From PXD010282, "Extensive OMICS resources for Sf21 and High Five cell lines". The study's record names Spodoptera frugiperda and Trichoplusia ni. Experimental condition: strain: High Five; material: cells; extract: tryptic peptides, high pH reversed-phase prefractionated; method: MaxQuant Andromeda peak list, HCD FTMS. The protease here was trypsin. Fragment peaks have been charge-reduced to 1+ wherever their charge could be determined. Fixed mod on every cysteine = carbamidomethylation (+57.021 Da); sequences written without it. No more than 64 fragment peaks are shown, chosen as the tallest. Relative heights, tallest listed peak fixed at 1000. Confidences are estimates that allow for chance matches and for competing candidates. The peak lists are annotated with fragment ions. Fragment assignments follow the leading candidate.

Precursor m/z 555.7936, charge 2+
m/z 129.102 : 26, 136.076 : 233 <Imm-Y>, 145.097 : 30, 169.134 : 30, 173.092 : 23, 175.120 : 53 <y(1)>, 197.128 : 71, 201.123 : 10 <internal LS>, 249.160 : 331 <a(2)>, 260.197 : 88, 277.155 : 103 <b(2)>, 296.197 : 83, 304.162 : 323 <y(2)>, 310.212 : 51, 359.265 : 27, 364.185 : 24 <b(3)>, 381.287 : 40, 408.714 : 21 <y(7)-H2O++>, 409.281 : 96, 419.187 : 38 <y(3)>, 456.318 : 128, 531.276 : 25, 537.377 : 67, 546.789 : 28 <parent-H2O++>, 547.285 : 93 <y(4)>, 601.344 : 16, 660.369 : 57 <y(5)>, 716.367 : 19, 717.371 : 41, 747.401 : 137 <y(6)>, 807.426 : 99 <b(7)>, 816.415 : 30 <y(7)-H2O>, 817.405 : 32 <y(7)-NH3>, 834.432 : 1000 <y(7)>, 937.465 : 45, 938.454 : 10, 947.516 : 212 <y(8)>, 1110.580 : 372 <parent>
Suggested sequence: YLSSLKDER
Conf.: secure
Calculated monoisotopic mass: 1109.5717 Da; Share of listed intensity explained: 78%; Bonds covered: 8 of 8; Source protein: phosphogluconate dehydrogenase (NADP(+)-dependent, decarboxylating) (L7QVN5); Location: 93-101; Organism: Trichoplusia ni; Stretches of unproven order: none